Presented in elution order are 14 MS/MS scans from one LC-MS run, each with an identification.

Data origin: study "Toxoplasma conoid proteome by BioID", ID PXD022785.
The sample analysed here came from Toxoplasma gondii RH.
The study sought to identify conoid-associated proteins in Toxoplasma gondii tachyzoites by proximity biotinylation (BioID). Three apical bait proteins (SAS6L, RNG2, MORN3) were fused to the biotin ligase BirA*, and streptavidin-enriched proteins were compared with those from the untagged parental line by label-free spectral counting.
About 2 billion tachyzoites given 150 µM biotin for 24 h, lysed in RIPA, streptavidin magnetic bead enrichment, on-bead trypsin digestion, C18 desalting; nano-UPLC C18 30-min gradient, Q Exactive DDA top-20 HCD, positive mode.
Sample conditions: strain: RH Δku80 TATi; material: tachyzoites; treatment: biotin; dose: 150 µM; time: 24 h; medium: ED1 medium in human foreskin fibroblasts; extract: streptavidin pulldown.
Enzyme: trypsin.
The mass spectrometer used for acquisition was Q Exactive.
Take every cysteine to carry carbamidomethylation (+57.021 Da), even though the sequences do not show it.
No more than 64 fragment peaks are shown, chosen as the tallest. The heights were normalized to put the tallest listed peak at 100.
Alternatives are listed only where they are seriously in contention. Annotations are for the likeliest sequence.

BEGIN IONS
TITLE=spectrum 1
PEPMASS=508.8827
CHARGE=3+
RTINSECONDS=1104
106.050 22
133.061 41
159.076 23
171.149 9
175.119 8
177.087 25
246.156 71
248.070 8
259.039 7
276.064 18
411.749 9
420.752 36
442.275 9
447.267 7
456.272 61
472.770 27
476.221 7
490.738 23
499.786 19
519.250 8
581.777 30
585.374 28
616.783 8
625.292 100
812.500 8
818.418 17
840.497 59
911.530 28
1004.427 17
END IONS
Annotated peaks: y1 at 175.119, y2 at 246.156, y5 at 519.250, y10++ at 581.777, y11++ at 625.292, b2 at 276.064, y11-NH3++ at 616.783, a2 at 248.070
Interpretation: DCSTQREETGDAR - highly likely, 90%
PTMs: only the fixed ones
Formula: C56H93N21O27S
Monoisotopic mass: 1523.6270 Da
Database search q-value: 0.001
Precursor neutral mass: 1523.626 Da

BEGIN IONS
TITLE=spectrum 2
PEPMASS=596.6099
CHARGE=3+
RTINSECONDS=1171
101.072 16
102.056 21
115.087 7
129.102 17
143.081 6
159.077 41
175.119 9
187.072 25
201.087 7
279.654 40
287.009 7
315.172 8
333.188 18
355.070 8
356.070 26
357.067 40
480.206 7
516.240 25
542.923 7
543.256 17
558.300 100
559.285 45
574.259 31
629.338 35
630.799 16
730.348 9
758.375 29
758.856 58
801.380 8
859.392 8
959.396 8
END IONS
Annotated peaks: y1 at 175.119, y3 at 333.188, y5 at 558.300, y5++ at 279.654, y6 at 629.338, y6++ at 315.172, y7 at 758.375, y16++ at 801.380, b2 at 187.072, b10++ at 480.206, a2 at 159.077, AE internal at 201.087, imm. Q at 101.072, imm. E at 102.056
Interpretation: DAETKNEGGGAEAPQASR - highly likely, 90%
PTMs: none
Formula: C70H114N24O31
Monoisotopic mass: 1786.8082 Da
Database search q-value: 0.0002
Precursor neutral mass: 1786.808 Da

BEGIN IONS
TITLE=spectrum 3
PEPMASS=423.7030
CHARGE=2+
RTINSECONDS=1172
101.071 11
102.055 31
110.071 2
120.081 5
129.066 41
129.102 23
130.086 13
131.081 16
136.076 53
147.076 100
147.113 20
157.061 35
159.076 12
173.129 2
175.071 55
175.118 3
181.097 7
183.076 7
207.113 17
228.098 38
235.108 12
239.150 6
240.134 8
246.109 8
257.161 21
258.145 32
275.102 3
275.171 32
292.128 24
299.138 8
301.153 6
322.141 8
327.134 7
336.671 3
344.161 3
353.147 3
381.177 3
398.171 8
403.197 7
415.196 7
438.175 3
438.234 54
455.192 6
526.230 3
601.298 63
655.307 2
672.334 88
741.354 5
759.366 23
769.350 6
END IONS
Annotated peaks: y1 at 147.113, y2 at 275.171, y3 at 438.234, y4 at 601.298, y4++ at 301.153, y5 at 672.334, y5++ at 336.671, y6 at 759.366, b2 at 175.071, b3 at 246.109, y1-H2O at 129.102, y1-NH3 at 130.086, y2-H2O at 257.161, y2-NH3 at 258.145, y5-NH3 at 655.307, y6-H2O at 741.354, b2-H2O at 157.061, b3-H2O at 228.098, a2 at 147.076, SA-CO internal at 131.081, SA internal at 159.076, AY-CO internal at 207.113, AY internal at 235.108, YQ internal at 292.128, YY-CO internal at 299.138, SAY internal at 322.141, YY internal at 327.134, AYY internal at 398.171, YYQ internal at 455.192, AYYQ internal at 526.230, imm. Q at 101.071, imm. Y at 136.076
Interpretation: SSAYYQK - almost certain, 99%
PTMs: none
Formula: C38H55N9O13
Monoisotopic mass: 845.3919 Da
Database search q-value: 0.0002
Precursor neutral mass: 845.391 Da

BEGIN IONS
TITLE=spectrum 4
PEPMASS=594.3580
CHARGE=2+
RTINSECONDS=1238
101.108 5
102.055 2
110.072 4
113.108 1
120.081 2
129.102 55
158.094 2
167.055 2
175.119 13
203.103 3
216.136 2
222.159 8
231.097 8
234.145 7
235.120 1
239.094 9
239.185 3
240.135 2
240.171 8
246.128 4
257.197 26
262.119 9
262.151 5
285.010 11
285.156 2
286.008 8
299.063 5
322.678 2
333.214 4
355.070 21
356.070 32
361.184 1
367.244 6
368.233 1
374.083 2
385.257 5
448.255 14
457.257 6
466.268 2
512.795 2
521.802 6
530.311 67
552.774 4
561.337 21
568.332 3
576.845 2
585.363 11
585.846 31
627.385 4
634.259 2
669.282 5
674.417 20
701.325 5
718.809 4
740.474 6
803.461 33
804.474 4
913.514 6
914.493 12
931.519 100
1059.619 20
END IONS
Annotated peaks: y1 at 175.119, y2 at 262.151, y4 at 448.255, y5 at 561.337, y6 at 674.417, y7 at 803.461, y8 at 931.519, y8++ at 466.268, y9 at 1059.619, y9++ at 530.311, b2 at 257.197, b3 at 385.257, b5 at 627.385, b6 at 740.474, y1-NH3 at 158.094, y8-H2O at 913.514, y8-NH3 at 914.493, y8-H2O++ at 457.257, y9-NH3++ at 521.802, b2-H2O at 239.185, b2-NH3 at 240.171, b3-H2O at 367.244, b3-NH3 at 368.233, a1 at 101.108, prec-H2O++ at 585.363, prec-NH3++ at 585.846, imm. E at 102.055
Interpretation: KKQELLSVSR - almost certain, 99%
PTMs: none
Formula: C51H94N16O16
Monoisotopic mass: 1186.7034 Da
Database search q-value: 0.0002
Precursor neutral mass: 1186.701 Da

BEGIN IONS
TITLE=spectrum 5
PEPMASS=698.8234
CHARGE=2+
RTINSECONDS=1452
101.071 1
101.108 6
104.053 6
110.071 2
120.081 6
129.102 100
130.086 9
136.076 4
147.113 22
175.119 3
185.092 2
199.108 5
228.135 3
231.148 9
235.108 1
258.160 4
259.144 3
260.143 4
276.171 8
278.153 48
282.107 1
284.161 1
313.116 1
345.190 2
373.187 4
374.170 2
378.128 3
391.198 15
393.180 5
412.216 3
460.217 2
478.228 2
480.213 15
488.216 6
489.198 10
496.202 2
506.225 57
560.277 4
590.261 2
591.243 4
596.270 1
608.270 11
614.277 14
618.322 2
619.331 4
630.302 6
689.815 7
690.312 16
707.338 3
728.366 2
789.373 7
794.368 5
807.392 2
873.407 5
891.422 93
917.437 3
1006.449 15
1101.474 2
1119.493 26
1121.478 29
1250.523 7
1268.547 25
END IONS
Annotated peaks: y1 at 147.113, y2 at 278.153, y3 at 393.180, y4 at 480.213, y5 at 608.270, y6 at 707.338, y7 at 794.368, y8 at 891.422, y9 at 1006.449, y10 at 1121.478, y11 at 1268.547, b2 at 276.171, b3 at 391.198, b4 at 506.225, b6 at 690.312, b7 at 789.373, b8 at 917.437, b10 at 1119.493, y1-H2O at 129.102, y1-NH3 at 130.086, y2-H2O at 260.143, y5-H2O at 590.261, y5-NH3 at 591.243, y8-H2O at 873.407, b2-H2O at 258.160, b2-NH3 at 259.144, b3-H2O at 373.187, b3-NH3 at 374.170, b4-H2O at 488.216, b4-NH3 at 489.198, a1 at 101.108, a4 at 478.228, prec-H2O++ at 689.815, PS internal at 185.092, VQ internal at 228.135, PSV internal at 284.161, FDD internal at 378.128, PSVQ internal at 412.216, PSVQSD internal at 614.277, imm. Q at 101.071, imm. M at 104.053, imm. F at 120.081
Interpretation: KFDDPSVQSDMK - almost certain, 99%
PTMs: none
Formula: C59H93N15O22S
Monoisotopic mass: 1395.6340 Da
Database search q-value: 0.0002
Precursor neutral mass: 1395.632 Da

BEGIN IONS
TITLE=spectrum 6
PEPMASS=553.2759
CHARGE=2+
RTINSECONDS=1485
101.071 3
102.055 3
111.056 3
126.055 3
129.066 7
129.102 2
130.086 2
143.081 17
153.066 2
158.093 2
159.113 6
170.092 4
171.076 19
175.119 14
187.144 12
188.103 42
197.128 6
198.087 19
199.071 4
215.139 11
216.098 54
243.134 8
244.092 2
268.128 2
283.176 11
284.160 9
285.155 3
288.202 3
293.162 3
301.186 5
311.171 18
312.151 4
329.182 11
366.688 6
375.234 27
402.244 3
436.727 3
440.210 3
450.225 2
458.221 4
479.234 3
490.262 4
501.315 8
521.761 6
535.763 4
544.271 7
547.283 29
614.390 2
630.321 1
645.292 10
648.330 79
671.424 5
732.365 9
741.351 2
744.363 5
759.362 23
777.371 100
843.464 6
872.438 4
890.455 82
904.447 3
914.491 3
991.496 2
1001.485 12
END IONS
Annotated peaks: y1 at 175.119, y2 at 288.202, y3 at 375.234, y4 at 490.262, y5 at 547.283, y6 at 648.330, y7 at 777.371, y8 at 890.455, y9 at 991.496, b2 at 216.098, b3 at 329.182, b4 at 458.221, y1-NH3 at 158.093, y6-H2O at 630.321, y7-H2O at 759.362, y8-H2O at 872.438, y8-H2O++ at 436.727, b2-H2O at 198.087, b2-NH3 at 199.071, b3-H2O at 311.171, b3-NH3 at 312.151, b4-H2O at 440.210, a2 at 188.103, a3 at 301.186, prec-H2O++ at 544.271, TL-CO internal at 187.144, TL-H2O internal at 197.128, TL internal at 215.139, LE internal at 243.134, imm. E at 102.055
Interpretation: NTLETGDSLR - almost certain, 99%
PTMs: none
Formula: C44H76N14O19
Monoisotopic mass: 1104.5411 Da
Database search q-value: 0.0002
Precursor neutral mass: 1104.537 Da

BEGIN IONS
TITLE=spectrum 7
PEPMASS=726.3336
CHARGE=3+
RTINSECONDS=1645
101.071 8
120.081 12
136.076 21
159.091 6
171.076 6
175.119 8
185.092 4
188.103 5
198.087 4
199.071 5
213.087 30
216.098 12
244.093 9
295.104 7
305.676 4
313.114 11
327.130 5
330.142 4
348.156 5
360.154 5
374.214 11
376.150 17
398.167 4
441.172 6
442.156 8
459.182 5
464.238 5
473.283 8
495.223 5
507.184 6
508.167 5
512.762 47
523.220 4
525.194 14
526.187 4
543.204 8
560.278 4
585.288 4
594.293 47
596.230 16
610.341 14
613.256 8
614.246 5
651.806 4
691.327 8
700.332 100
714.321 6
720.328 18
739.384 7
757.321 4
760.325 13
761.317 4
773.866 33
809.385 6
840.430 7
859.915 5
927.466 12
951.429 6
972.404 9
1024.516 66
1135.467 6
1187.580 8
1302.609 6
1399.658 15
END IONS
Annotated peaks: y1 at 175.119, y3 at 374.214, y4 at 473.283, y5 at 610.341, y5++ at 305.676, y6 at 739.384, y7 at 840.430, y8 at 927.466, y8++ at 464.238, y9 at 1024.516, y9++ at 512.762, y10 at 1187.580, y10++ at 594.293, y11 at 1302.609, y11++ at 651.806, y12 at 1399.658, y12++ at 700.332, y13++ at 773.866, y14++ at 809.385, y15++ at 859.915, b2 at 216.098, b3 at 330.142, b4 at 459.182, y10-H2O++ at 585.288, y12-H2O++ at 691.327, b2-H2O at 198.087, b2-NH3 at 199.071, b3-NH3 at 313.114, b4-H2O at 441.172, b4-NH3 at 442.156, b5-NH3 at 543.204, b6-H2O at 613.256, b6-NH3 at 614.246, b7-H2O at 760.325, b9-H2O at 972.404, b10-H2O at 1135.467, a1 at 101.071, a2 at 188.103, prec-H2O+++ at 720.328, PS internal at 185.092, PD internal at 213.087, NE internal at 244.093, YPS internal at 348.156, FPD internal at 360.154, PDY internal at 376.150, FPDY internal at 523.220, imm. F at 120.081, imm. Y at 136.076
Interpretation: QSNETAFPDYPSTEHVAQR - almost certain, 99%
PTMs: none
Formula: C93H137N27O34
Monoisotopic mass: 2175.9821 Da
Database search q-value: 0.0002
Precursor neutral mass: 2175.979 Da

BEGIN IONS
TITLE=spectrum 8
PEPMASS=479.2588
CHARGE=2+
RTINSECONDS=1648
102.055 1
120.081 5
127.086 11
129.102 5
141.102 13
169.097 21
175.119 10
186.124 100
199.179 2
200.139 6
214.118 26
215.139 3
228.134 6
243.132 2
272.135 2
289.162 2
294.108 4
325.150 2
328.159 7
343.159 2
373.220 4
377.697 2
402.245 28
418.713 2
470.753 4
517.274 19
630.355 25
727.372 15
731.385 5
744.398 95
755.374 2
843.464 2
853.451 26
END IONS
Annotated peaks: y1 at 175.119, y2 at 289.162, y3 at 402.245, y4 at 517.274, y5 at 630.355, y6 at 744.398, y7 at 843.464, b2 at 214.118, b3 at 328.159, y2-NH3 at 272.135, y6-NH3 at 727.372, a2 at 186.124, NL-CO internal at 200.139, NL internal at 228.134, NLD internal at 343.159
Interpretation: NVNLDLNR - almost certain, 99%
PTMs: none
Formula: C39H68N14O14
Monoisotopic mass: 956.5039 Da
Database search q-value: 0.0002
Precursor neutral mass: 956.503 Da

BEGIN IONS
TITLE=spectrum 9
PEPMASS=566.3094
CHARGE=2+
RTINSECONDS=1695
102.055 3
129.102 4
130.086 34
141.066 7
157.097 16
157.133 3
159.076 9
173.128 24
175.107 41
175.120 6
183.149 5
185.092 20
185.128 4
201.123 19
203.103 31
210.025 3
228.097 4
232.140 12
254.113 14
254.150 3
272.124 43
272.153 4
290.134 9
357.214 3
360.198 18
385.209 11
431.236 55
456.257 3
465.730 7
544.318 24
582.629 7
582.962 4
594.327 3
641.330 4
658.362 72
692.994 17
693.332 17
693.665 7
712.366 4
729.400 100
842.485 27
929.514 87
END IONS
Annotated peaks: y1 at 175.120, y2 at 232.140, y3 at 360.198, y4 at 431.236, y5 at 544.318, y6 at 658.362, y7 at 729.400, y8 at 842.485, y9 at 929.514, b2 at 203.103, b3 at 290.134, y6-NH3 at 641.330, y9-H2O++ at 456.257, b2-H2O at 185.092, b3-H2O at 272.124, b4-H2O at 385.209, a2 at 175.107, LA-CO internal at 157.133, SL-CO internal at 173.128, LA internal at 185.128, SL internal at 201.123
Interpretation: TTSLANLAQGR - almost certain, 99%
PTMs: none
Formula: C46H82N16O17
Monoisotopic mass: 1130.6044 Da
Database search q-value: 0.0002
Precursor neutral mass: 1130.604 Da

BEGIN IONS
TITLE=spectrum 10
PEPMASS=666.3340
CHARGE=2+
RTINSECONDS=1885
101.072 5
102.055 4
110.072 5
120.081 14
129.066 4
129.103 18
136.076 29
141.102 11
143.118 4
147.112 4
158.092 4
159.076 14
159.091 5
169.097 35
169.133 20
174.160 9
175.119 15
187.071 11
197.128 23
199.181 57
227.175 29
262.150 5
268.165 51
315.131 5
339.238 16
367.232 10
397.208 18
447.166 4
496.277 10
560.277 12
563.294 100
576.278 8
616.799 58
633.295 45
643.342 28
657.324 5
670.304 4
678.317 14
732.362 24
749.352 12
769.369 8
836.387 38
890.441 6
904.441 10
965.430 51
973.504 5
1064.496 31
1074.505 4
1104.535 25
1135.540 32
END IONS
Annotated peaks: y1 at 175.119, y5 at 563.294, y6 at 678.317, y7 at 749.352, y8 at 836.387, y9 at 965.430, y10 at 1064.496, y11 at 1135.540, y12++ at 616.799, b2 at 197.128, b3 at 268.165, b4 at 367.232, b5 at 496.277, b8 at 769.369, y1-NH3 at 158.092, a2 at 169.133, a4 at 339.238, prec-H2O++ at 657.324, PA-CO internal at 141.102, SA internal at 159.076, PA internal at 169.097, AD internal at 187.071, PAVE internal at 397.208, imm. E at 102.055, imm. F at 120.081
Interpretation: VPAVESADPFSGR - almost certain, 99%
PTMs: none
Formula: C58H90N16O20
Monoisotopic mass: 1330.6517 Da
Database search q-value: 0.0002
Precursor neutral mass: 1330.653 Da

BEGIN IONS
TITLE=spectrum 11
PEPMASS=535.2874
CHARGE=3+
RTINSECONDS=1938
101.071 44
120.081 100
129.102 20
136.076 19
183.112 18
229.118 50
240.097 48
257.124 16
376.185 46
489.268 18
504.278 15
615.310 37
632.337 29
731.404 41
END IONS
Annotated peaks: y4 at 504.278, y5 at 632.337, y6 at 731.404, b2 at 229.118, b3 at 376.185, b4 at 489.268, y1-H2O at 129.102, y5-NH3 at 615.310, QQ internal at 257.124, imm. Q at 101.071, imm. F at 120.081
Interpretation: LDFLQQQVQQQTK - almost certain, 99%
PTMs: none
Formula: C70H114N20O23
Monoisotopic mass: 1602.8366 Da
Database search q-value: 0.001
Precursor neutral mass: 1602.840 Da

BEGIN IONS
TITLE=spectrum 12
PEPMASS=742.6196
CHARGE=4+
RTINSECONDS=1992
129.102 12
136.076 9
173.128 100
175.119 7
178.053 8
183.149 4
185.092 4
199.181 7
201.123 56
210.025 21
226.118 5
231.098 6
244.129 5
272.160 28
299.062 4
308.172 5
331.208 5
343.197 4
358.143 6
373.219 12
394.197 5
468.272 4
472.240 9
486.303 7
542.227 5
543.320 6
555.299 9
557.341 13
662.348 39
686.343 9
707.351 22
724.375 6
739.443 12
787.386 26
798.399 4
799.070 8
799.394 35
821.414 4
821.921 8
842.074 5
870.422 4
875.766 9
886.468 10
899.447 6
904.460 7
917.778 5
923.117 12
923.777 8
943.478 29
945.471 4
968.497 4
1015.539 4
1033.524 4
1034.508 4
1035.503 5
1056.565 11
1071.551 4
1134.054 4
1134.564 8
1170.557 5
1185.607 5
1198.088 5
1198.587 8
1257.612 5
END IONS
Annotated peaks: y1 at 175.119, y3 at 331.208, y4 at 468.272, y5 at 555.299, y6 at 686.343, y7 at 787.386, y7++ at 394.197, y8 at 886.468, y9 at 943.478, y9++ at 472.240, y10 at 1056.565, y11 at 1185.607, y13++ at 707.351, y15++ at 799.394, y17++ at 904.460, y18++ at 968.497, y21++ at 1134.054, y23++ at 1198.088, y23+++ at 799.070, y24+++ at 842.074, y25+++ at 875.766, y26+++ at 899.447, y27+++ at 923.117, b2 at 201.123, b3 at 272.160, b4 at 343.197, b13 at 1257.612, b24-NH3++ at 1198.587, a2 at 173.128, PS internal at 185.092, AAT-H2O internal at 226.118, TE internal at 231.098, AAT internal at 244.129, PME internal at 358.143, PSPME internal at 542.227, y21++ iso1 at 1134.564
Interpretation: SLAATEGASDEKPIPSPMELGVTMSHGVR - almost certain, 99%
PTMs: none
Formula: C125H207N35O44S2
Monoisotopic mass: 2966.4478 Da
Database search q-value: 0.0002
Precursor neutral mass: 2966.449 Da

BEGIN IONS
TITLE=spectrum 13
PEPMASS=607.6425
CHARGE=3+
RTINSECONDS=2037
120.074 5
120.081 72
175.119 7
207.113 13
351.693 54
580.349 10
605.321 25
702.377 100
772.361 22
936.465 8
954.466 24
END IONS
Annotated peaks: y1 at 175.119, y5 at 605.321, y6 at 702.377, y6++ at 351.693, y8 at 936.465, b7 at 772.361, b9-H2O at 954.466, imm. F at 120.081
Interpretation: LTDHSFALSFPTETVR - highly likely, 90%
PTMs: none
Formula: C82H125N21O26
Monoisotopic mass: 1819.9105 Da
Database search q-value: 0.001
Precursor neutral mass: 1819.906 Da

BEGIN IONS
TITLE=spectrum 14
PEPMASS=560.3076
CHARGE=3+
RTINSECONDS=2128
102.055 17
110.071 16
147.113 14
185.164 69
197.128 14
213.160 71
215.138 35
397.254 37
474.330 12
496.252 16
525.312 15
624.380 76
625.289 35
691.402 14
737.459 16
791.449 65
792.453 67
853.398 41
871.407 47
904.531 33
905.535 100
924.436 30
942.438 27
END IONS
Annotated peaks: y1 at 147.113, y3 at 397.254, y4 at 525.312, y5 at 624.380, y6 at 737.459, b7 at 871.407, b8 at 942.438, y8-H2O at 905.535, b4-H2O at 496.252, b5-H2O at 625.289, b7-H2O at 853.398, b8-H2O at 924.436, a1 at 102.055, a2 at 215.138, LV-CO internal at 185.164, LV internal at 213.160, imm. H at 110.071
Interpretation: ELDREIDALVQHLK - highly likely, 90%
PTMs: none
Formula: C73H123N21O24
Monoisotopic mass: 1677.9050 Da
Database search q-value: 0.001
Precursor neutral mass: 1677.901 Da